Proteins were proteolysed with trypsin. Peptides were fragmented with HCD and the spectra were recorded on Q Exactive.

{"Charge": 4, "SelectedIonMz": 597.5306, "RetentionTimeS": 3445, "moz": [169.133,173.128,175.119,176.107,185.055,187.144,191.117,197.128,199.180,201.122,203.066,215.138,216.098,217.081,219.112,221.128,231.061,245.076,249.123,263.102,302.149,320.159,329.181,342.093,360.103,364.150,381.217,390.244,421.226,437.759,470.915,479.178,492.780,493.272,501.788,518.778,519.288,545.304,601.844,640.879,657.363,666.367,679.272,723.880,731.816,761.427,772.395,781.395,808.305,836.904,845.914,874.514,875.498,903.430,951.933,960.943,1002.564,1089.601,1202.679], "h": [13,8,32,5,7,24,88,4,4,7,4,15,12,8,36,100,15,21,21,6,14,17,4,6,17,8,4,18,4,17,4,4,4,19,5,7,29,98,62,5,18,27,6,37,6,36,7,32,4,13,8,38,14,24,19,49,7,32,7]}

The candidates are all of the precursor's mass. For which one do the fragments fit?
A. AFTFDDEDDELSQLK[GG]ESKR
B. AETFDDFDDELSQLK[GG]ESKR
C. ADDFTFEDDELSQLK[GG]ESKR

Pick A, AFTFDDEDDELSQLK[GG]ESKR.

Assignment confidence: very high, 99%
Peak labels:
* 175.119 = y(1)
* 390.244 = y(3)
* 519.288 = y(4)
* 761.427 = y(5)
* 381.217 = y(5)++
* 874.514 = y(6)
* 437.759 = y(6)++
* 1002.564 = y(7)
* 501.788 = y(7)++
* 1089.601 = y(8)
* 545.304 = y(8)++
* 1202.679 = y(9)
* 601.844 = y(9)++
* 666.367 = y(10)++
* 723.880 = y(11)++
* 781.395 = y(12)++
* 845.914 = y(13)++
* 903.430 = y(14)++
* 960.943 = y(15)++
* 219.112 = b(2)
* 320.159 = b(3)
* 492.780 = y(7)-H2O++
* 493.272 = y(7)-NH3++
* 657.363 = y(10)-H2O++
* 772.395 = y(12)-H2O++
* 836.904 = y(13)-H2O++
* 951.933 = y(15)-H2O++
* 302.149 = b(3)-H2O
* 679.272 = b(6)-H2O
* 191.117 = a(2)
* 173.128 = internal LS-CO
* 201.122 = internal LS
* 203.066 = internal DD-CO
* 216.098 = internal SQ
* 217.081 = internal ES
* 221.128 = internal FT-CO
* 231.061 = internal DD
* 245.076 = internal DE
* 249.123 = internal FT
* 263.102 = internal FD
* 329.181 = internal LSQ
* 342.093 = internal DDE-H2O
* 360.103 = internal DDE
* 364.150 = internal TFD
* 479.178 = internal TFDD